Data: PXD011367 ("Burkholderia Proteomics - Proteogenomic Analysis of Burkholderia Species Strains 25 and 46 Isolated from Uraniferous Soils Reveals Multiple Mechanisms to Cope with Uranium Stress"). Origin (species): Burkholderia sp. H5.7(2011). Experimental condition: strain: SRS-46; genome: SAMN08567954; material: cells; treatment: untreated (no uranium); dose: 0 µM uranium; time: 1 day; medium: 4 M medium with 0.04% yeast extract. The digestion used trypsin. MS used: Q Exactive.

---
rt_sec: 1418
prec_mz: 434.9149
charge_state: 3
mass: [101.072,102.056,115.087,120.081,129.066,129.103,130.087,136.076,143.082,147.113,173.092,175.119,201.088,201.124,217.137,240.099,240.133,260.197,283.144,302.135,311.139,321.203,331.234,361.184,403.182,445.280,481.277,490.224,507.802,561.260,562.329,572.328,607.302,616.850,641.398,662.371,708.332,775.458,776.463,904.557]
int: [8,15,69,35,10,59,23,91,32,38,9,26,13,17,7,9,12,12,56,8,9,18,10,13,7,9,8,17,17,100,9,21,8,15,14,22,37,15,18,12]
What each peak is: 101.072 -> imm Q | 102.056 -> imm E | 115.087 -> a2 | 129.103 -> y1-H2O | 130.087 -> y1-NH3 | 143.082 -> b2 | 147.113 -> y1 | 260.197 -> y2 | 302.135 -> int. TEA | 331.234 -> y3 | 403.182 -> int. TTEA | 507.802 -> y9-NH3(2+) | 662.371 -> y6 | 775.458 -> y7
Candidate sequences: {"AAEQKLTTEAIK": "secure"}
Modified residues: none | Calculated monoisotopic mass: 1301.7191 Da | Mass error: +2.9 ppm | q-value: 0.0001 | Measured neutral mass: 1301.723 Da